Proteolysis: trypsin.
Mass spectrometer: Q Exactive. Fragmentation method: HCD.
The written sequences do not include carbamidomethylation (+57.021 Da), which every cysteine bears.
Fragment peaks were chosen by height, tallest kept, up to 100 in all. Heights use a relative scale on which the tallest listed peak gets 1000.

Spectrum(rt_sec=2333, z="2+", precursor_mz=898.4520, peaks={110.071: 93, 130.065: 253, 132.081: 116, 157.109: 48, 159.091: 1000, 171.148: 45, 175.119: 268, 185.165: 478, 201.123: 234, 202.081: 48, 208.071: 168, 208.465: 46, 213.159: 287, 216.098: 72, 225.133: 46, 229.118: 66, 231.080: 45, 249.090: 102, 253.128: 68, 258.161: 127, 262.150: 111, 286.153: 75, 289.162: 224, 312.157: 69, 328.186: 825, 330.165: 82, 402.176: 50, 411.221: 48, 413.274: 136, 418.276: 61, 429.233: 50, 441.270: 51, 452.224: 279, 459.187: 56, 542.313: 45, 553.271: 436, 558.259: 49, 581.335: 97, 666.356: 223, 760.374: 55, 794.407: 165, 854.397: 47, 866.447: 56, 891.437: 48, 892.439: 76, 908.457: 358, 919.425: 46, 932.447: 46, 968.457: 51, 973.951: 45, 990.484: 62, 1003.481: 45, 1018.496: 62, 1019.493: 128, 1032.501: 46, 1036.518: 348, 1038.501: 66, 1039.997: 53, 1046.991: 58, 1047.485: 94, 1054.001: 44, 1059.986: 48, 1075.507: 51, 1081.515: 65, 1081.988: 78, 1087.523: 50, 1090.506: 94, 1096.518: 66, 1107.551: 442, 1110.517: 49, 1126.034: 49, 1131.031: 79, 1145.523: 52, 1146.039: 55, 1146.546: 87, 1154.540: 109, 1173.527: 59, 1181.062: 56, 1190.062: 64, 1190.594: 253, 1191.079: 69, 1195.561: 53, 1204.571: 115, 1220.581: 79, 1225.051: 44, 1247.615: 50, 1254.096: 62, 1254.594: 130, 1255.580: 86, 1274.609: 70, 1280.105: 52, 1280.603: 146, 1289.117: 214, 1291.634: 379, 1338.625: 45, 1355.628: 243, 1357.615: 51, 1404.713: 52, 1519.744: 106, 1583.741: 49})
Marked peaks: y1-H2O = 157.109, y1 = 175.119, a2 = 185.165, int DI-CO = 201.123, b2 = 213.159, int DI = 229.118, int TM[Oxidation]-H2O = 231.080, int TM[Oxidation] = 249.090, y2 = 289.162, int DIT-H2O = 312.157, b3 = 328.186, int DIT = 330.165, a4 = 413.274, int VDIT = 429.233, b4 = 441.270, y3 = 452.224, b5 = 542.313, y4 = 553.271, y5 = 666.356, y6 = 794.407, precursor-CH4SO(2+) = 866.447, y7-NH3 = 891.437, y7 = 908.457, y8-H2O = 1018.496, y8-NH3 = 1019.493, y8 = 1036.518, y9 = 1107.551, y10-CH4SO = 1190.594, y10 = 1254.594, y11-CH4SO = 1291.634, y11 = 1355.628, y12-CH4SO = 1404.713, y13-CH4SO = 1519.744, y13 = 1583.741
Proposed peptides:
* LVDITM[Oxidation]AQNQLTYNR | 0.99
Modified residues: oxidation on M6; Explained intensity: 54%